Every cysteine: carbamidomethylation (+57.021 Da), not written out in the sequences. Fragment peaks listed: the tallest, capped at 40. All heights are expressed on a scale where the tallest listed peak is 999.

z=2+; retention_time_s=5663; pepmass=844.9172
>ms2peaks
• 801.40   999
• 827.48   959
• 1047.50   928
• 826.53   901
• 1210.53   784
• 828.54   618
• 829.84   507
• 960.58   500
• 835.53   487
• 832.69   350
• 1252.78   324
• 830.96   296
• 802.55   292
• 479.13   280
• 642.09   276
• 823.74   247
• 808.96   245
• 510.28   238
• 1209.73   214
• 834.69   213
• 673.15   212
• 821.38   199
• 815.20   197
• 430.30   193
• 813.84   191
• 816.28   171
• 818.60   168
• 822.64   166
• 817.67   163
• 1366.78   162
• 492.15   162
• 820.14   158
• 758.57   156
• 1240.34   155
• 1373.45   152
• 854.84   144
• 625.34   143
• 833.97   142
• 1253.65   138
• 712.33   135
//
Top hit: SNNYYSPLAYYISK(+6)
Confidence: moderate
Alternatives: none in contention
Peak identities: b4 (479.13); b5-17 (625.34); b5 (642.09); b6-17 (712.33); y13^2 (801.40); prec-18^2 (835.53); y8 (960.58); y9 (1047.50); y10 (1210.53); y11 (1373.45)

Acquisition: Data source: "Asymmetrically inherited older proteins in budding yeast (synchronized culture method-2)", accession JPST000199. Material from Saccharomyces cerevisiae was analysed. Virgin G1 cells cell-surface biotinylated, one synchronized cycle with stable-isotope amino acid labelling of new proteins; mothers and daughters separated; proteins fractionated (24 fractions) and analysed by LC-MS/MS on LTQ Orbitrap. Sample details: run type: fraction series; material: mother cells; time: one synchronized cell cycle from virgin G1 cells; fraction: 20. Proteins were subjected to digestion with trypsin. MS used: LTQ Orbitrap. Fragment masses are of low resolution, good to about 0.5 m/z.